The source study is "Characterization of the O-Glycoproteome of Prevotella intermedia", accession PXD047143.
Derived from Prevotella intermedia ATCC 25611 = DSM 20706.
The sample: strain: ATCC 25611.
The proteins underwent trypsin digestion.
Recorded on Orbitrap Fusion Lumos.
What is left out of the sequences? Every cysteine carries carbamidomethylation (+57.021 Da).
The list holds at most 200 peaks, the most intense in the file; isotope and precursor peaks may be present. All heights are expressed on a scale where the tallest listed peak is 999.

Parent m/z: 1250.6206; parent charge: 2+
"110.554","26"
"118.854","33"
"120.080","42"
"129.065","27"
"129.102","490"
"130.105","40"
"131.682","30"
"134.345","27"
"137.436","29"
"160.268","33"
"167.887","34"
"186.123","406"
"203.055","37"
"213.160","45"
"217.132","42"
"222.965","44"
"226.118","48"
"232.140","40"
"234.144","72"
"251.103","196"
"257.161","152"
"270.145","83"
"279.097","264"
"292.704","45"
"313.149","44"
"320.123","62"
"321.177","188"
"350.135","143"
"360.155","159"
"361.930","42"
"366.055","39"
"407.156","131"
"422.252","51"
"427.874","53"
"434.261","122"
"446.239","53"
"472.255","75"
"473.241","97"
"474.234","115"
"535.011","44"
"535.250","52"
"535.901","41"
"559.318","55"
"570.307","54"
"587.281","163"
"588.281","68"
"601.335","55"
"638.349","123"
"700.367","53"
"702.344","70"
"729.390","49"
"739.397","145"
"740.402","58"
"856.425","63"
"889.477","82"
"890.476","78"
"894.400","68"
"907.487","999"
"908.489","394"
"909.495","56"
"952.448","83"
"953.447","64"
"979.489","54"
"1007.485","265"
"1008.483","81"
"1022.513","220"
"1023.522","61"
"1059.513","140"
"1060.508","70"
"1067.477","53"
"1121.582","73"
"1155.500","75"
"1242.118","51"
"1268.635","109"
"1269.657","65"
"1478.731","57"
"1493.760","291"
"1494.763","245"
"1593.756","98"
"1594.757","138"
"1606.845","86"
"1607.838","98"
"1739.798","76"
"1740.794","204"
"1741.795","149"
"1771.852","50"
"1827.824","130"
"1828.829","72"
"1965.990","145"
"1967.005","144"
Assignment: DYAGKPFDLPQFVDPATGFISSK [confident, 99%]
Calculated monoisotopic mass: 2499.2322 Da; Precursor error: -2.2 ppm; Share of listed intensity explained: 73%; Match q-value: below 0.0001; Measured neutral mass: 2499.227 Da; Order taken from the database: D1-Y2, P6-D8, P10-F12, P15-A16, G18-F19, S22-K23
Annotated peaks:
- 120.080: Imm-F
- 129.065: int(AG)
- 129.102: y1-H2O
- 130.105: y1-H2O 13C
- 186.123: int(GK)
- 226.118: int(PQ)
- 234.144: y2
- 251.103: a2
- 257.161: int(AGK)
- 270.145: int(PAT)
- 279.097: b2
- 321.177: y3
- 350.135: b3
- 360.155: int(PFD)
- 407.156: b4
- 434.261: y4
- 472.255: int(PQFV)
- 473.241: int(PFDL)
- 474.234: int(PATGF)
- 535.250: b5
- 587.281: int(PQFVD)
- 588.281: int(PQFVD) 13C
- 638.349: y6
- 739.397: y7
- 740.402: y7 13C
- 889.477: y9-H2O
- 890.476: y9-H2O 13C
- 894.400: b8
- 907.487: y9
- 908.489: y9 13C
- 909.495: y9 13C2
- 979.489: a9
- 1007.485: b9
- 1008.483: b9 13C
- 1022.513: y10
- 1023.522: y10 13C
- 1121.582: y11
- 1242.118: precursor-NH3++
- 1478.731: b13
- 1493.760: y14
- 1494.763: y14 13C
- 1593.756: b14
- 1594.757: b14 13C
- 1606.845: y15
- 1607.838: y15 13C
- 1965.990: y18
- 1967.005: y18 13C